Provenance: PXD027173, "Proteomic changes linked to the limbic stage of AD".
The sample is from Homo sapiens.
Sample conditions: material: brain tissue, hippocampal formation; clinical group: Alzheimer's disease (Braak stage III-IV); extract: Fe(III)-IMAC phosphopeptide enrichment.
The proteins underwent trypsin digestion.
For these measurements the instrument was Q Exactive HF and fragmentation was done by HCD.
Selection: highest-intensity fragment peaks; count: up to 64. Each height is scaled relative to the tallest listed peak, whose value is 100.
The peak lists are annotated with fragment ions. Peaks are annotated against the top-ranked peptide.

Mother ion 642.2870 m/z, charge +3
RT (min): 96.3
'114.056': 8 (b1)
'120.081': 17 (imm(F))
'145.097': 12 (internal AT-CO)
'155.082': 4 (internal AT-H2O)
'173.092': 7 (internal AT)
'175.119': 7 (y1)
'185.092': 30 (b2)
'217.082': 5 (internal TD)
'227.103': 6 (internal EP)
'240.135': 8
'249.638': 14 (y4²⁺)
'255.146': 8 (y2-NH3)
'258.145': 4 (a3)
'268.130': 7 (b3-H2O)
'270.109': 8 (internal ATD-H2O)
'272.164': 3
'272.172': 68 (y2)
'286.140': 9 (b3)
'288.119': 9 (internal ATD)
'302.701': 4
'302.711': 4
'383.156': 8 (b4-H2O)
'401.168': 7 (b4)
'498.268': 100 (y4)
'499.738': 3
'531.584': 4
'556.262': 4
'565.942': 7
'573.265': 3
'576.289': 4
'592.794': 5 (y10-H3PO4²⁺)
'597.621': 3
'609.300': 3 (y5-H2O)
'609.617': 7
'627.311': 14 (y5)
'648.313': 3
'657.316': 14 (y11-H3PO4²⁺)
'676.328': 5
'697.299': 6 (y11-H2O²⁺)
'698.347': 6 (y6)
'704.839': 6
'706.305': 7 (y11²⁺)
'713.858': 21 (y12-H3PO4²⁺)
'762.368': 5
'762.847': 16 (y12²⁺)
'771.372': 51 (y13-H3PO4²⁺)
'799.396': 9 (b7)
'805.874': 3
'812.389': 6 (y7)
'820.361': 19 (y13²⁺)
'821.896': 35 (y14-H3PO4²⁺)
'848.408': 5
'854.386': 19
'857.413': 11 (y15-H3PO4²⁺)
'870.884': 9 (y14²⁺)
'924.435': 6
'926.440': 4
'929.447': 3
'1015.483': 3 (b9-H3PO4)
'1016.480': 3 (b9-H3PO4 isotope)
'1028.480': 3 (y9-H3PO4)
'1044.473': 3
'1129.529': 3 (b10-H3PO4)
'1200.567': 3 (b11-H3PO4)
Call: [Acetyl]-AATDLERFS[Phospho]NAEPEPR, 0.99
PTMs: acetylation on the N-terminus and phosphorylation on S9 | Formula: C78H122N23O32P | Theoretical neutral mass: 1923.8364 Da | Precursor error: +1.4 ppm | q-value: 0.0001 | Taxon: Homo sapiens | Observed mass: 1923.839 Da | Order taken from the database: E6-R7, F8-S9, P13-E14